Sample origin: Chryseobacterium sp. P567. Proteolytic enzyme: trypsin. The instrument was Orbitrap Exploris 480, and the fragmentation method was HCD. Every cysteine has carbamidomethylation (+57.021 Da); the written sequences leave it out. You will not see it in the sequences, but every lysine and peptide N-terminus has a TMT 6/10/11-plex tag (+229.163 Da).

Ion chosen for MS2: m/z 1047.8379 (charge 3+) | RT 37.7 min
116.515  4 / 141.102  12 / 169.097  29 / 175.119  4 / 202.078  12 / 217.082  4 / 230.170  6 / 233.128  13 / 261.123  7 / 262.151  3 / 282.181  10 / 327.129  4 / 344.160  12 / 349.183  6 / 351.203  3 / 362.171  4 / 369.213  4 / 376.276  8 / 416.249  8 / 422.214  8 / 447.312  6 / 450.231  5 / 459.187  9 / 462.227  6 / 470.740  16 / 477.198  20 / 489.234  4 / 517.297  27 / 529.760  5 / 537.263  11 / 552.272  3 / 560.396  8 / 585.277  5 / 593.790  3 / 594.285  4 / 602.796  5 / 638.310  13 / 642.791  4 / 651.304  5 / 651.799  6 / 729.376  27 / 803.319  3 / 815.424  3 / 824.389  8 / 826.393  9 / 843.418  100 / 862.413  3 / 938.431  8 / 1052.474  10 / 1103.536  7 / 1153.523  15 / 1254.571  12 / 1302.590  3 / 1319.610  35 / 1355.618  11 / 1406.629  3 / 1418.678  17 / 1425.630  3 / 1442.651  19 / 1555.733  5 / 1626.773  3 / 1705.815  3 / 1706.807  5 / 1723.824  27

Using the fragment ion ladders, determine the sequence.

Precursor: m/z 1047.8379; charge: 3+; neutral mass: 3140.492 Da.

y ions: C-terminus first, starting mass water plus a proton (19.018):
y1 175.119: +156.101 = R
y2 262.151: +87.032 = S
y3 349.183: +87.032 = S
y4 450.231: +101.048 = T
y5 537.263: +87.032 = S
y6 638.310: +101.047 = T
y7 824.389: +186.079 = W
y8 938.431: +114.042 = N
y9 1052.474: +114.043 = N
y10 1153.523: +101.049 = T
y11 1254.571: +101.048 = T
y12 1355.618: +101.047 = T
y13 1442.651: +87.033 = S
y14 1555.733: +113.082 = L/I
y15 1626.773: +71.040 = A
y16 1723.824: +97.051 = P
Difference between MH+ and the last y ion: 1417.68 = a stretch of undetermined residues

b series read N-terminus first; origin at a proton (1.007):
b1 416.249: +415.242 = W with the terminal +229.16
b2 517.297: +101.048 = T
b4 729.376: +212.079 = possibly D + P
b5 843.418: +114.042 = N
b7 1103.536: +260.118 = possibly L/I + M(+15.99), or P + Y
b9 1319.610: +216.074 = possibly D + T, or E + S
b10 1418.678: +99.068 = V

Result: WT(212.079 Da)N(260.118 Da)(216.074 Da)VPALSTTTNNWTSTSSR, incomplete where a mass is shown. Read L as L or I.

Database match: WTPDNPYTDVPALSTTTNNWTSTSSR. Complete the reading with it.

PD accounts for the 212.079 gap (calc. 212.080).
PY accounts for the 260.118 gap (calc. 260.116).
TD accounts for the 216.074 gap (calc. 216.075).
The peptide's calculated mass is 3140.489 Da.

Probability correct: 99%
Marked peaks: {"141.102": "int PA-CO", "169.097": "int PA", "175.119": "y1+", "217.082": "int TD", "230.170": "intact tag", "233.128": "int PY-CO", "261.123": "int PY", "262.151": "y2+", "282.181": "int PAL", "327.129": "int PDN", "344.160": "int PYT-H2O", "349.183": "y3+", "362.171": "int PYT", "369.213": "int PALS", "416.249": "b1+", "450.231": "y4+", "477.198": "int PYTD", "517.297": "b2+", "537.263": "y5+", "638.310": "y6+", "729.376": "b4+", "815.424": "a5+", "824.389": "y7+", "826.393": "b5-NH3+", "843.418": "b5+", "862.413": "y16++", "938.431": "y8+", "1052.474": "y9+", "1103.536": "b7+", "1153.523": "y10+", "1254.571": "y11+", "1302.590": "b9-NH3+", "1319.610": "b9+", "1355.618": "y12+", "1418.678": "b10+", "1425.630": "y13-NH3+", "1442.651": "y13+", "1555.733": "y14+", "1626.773": "y15+", "1705.815": "y16-H2O+", "1706.807": "y16-NH3+", "1723.824": "y16+"}